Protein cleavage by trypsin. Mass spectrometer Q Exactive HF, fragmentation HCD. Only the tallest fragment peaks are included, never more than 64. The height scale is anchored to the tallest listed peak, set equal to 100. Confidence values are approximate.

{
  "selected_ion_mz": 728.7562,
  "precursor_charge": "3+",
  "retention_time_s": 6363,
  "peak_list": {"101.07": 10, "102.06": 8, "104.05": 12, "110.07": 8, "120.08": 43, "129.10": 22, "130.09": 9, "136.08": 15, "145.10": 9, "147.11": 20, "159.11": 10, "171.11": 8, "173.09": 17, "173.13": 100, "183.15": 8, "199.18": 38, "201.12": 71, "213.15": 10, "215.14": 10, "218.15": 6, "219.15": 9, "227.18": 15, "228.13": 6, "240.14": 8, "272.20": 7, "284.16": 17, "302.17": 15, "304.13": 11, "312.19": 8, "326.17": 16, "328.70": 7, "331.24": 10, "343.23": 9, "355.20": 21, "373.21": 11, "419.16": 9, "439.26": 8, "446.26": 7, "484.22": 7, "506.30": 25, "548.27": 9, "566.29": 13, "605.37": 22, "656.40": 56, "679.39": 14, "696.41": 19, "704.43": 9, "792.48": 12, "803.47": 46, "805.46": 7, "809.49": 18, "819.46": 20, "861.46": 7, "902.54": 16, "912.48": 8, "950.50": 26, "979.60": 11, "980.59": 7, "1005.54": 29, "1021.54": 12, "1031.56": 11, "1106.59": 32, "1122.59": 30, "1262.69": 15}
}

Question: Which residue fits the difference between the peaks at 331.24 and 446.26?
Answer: The gap equals 115.02 and corresponds to aspartate (D), which has a residue mass of 115.03.

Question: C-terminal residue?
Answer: Lysine, i.e. K.

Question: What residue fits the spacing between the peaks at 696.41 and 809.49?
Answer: Delta = 113.08; match: leucine or isoleucine (L/I) (residue mass 113.08).

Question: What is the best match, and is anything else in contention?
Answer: LINGGIAGLIGVTCVFPIDLAK
Confidence: 99%

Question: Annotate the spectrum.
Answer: 147.11 y1; 218.15 y2; 331.24 y3; 446.26 y4; 656.40 y6; 328.70 y6++; 803.47 y7; 902.54 y8; 1005.54 y9; 1106.59 y10; 1262.69 y12; 227.18 b2; 696.41 b8; 809.49 b9; 979.60 b11; 129.10 y1-H2O; 130.09 y1-NH3; 201.12 y2-NH3; 199.18 a2; 171.11 internal GI; 228.13 internal IN; 304.13 internal VTC; 326.17 internal PID; 439.26 internal PIDL; 120.08 F immonium

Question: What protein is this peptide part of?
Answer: Mitochondrial glutamate carrier 1 (Slc25a22, Q9D6M3), residues 12 to 33.

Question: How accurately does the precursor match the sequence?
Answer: Since the calculated m/z is 728.7535, the error works out to +3.6 ppm.

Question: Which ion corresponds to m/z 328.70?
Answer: Ion y6++ is the peak at m/z 328.70: the last 6 residues (PIDLAK), charge 2+.